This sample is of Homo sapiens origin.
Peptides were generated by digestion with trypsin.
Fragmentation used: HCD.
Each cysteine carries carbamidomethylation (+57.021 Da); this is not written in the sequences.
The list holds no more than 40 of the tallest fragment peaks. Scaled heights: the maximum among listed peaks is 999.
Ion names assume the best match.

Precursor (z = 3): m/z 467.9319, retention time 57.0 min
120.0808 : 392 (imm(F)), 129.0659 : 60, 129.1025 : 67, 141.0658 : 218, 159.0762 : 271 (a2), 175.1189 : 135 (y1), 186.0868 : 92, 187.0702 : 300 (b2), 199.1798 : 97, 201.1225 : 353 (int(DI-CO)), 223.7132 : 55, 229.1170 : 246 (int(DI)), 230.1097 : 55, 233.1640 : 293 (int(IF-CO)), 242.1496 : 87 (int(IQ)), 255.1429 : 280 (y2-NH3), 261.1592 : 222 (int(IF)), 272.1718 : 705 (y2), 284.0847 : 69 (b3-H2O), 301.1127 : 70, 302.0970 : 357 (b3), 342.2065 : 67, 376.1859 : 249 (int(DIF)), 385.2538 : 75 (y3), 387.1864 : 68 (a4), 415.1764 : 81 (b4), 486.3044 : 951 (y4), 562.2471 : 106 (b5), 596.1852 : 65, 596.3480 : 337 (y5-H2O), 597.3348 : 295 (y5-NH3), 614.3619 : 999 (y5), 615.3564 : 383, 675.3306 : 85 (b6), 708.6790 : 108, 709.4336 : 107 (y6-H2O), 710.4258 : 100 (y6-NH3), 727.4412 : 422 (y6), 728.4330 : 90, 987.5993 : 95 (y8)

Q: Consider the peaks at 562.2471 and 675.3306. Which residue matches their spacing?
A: A difference of 113.0835 is observed; it matches leucine or isoleucine (L/I), residue mass 113.0841.

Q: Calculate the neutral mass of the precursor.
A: The value is 1400.774 Da, the product of (m/z − 1.00728) and 3.

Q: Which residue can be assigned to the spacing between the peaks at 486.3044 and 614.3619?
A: The match is glutamine (Q): gap 128.0575, residue mass 128.0586.

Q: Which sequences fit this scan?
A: GQ(deam)DIFIIQTIPR (prob. 0.99)

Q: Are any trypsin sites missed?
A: It has none.

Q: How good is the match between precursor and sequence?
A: Calculation gives m/z 467.9294, hence an error of +5.3 ppm.

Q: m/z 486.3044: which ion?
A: The ion at m/z 486.3044 is y4, corresponding to the last 4 residues (TIPR), charge 1+.

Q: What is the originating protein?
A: Phosphoribosyl pyrophosphate synthase-associated protein 1 (PRPSAP1, Q14558), residues 57 to 68.